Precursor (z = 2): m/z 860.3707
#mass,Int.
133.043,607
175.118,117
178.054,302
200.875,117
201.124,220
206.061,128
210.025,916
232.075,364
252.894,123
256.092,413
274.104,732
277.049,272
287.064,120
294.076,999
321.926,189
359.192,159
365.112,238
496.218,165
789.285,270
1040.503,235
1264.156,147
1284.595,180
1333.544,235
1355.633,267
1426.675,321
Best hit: ASDLGTC(+57.02)ILHSEAAC(+57.02)D
Chance of being right: 90%
Next best: none
Mods: carbamidomethylation on C7 and carbamidomethylation on C15
Calculated mass: 1718.7240 Da
Mass error: +1.7 ppm
Intensity explained: 59%
Bond coverage: 6 of 15
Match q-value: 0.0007
Cleavage: one end was not made by the enzyme
Order taken from the database: A1-D3, G5-L9, H10-E12, C15-D16
Peak annotations: 133.04 = Imm-C(cam) | 232.08 = int. AC(+57.02) | 256.09 = b3-H2O | 274.10 = b3 | 294.08 = y2 | 365.11 = y3 | 789.29 = y7 | 1284.60 = b12 | 1333.54 = y12 | 1355.63 = b13 | 1426.68 = b14

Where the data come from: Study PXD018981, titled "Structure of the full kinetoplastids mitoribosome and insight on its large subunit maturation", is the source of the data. Organisms in this study: Leishmania tarentolae and Trypanosoma cruzi cruzi. Cleaved with trypsin. Mass spectrometer: Q Exactive. Fragmentation method: HCD.